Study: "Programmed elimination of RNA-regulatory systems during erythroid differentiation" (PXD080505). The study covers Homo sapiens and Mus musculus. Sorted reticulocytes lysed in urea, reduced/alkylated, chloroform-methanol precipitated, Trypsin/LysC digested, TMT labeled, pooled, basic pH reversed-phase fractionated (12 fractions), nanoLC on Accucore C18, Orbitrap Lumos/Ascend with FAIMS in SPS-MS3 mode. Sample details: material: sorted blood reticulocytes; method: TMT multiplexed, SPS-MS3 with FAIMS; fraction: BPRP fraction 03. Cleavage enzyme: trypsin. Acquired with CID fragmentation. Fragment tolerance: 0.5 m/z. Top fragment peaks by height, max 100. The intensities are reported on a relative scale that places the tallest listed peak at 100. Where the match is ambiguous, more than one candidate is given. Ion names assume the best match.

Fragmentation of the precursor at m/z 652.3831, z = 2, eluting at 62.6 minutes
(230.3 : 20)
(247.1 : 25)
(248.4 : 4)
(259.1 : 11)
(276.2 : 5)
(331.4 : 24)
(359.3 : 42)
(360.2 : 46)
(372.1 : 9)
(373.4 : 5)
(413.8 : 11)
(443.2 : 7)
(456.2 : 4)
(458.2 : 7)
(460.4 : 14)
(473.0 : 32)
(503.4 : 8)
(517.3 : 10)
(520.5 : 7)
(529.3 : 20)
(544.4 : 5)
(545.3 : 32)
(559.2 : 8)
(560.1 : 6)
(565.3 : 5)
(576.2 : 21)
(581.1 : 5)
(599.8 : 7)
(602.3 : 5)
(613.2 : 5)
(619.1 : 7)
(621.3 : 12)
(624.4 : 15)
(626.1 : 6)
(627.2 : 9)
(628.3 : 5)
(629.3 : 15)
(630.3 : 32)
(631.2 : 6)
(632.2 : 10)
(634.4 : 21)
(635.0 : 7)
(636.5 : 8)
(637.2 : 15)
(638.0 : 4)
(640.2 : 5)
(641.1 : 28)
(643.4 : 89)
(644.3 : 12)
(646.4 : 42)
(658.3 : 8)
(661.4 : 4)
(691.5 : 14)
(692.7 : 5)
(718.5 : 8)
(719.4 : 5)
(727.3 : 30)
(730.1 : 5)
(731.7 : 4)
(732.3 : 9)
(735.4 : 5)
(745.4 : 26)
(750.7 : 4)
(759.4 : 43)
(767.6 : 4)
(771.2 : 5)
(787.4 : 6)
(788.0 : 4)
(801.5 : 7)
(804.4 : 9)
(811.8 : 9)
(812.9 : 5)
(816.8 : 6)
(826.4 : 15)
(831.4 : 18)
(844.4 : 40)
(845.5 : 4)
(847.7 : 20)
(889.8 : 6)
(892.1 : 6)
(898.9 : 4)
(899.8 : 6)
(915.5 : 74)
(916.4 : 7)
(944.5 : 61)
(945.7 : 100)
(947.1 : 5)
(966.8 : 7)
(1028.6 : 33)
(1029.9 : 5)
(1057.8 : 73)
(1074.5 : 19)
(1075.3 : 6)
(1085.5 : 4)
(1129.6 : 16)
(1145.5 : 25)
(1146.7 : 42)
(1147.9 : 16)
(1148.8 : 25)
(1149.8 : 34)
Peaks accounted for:
- y2+, 276.2
- y6+, 646.4
- y7+, 759.4
- y8+, 945.7
- b1+, 359.3
- b2+, 545.3
- b3+, 658.3
- b4+, 745.4
- b5+, 844.4
- b6+, 915.5
- b7+, 1028.6
- b8+, 1129.6
- y2-NH3+, 259.1
- y4-NH3+, 443.2
- b4-H2O+, 727.3
- b5-H2O+, 826.4
- a2+, 517.3
- a3+, 630.3
- prec-H2O++, 643.4
- b5+ isotope, 845.5
- b6+ isotope, 916.4
Putative peptide: [TMT6plex]-EWLSVAITR
Probability: 99%
Not ruled out: nothing close
Modifications: a TMT 6/10/11-plex tag on the N-terminus | Elemental formula: C57[13C]4H99N14[15N]O16 | Calculated monoisotopic mass: 1302.7499 Da | Share of listed intensity explained: 40% | Bond coverage: 8 of 8 | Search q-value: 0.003 | Precursor neutral mass: 1302.752 Da | Residues whose order the peaks leave open: none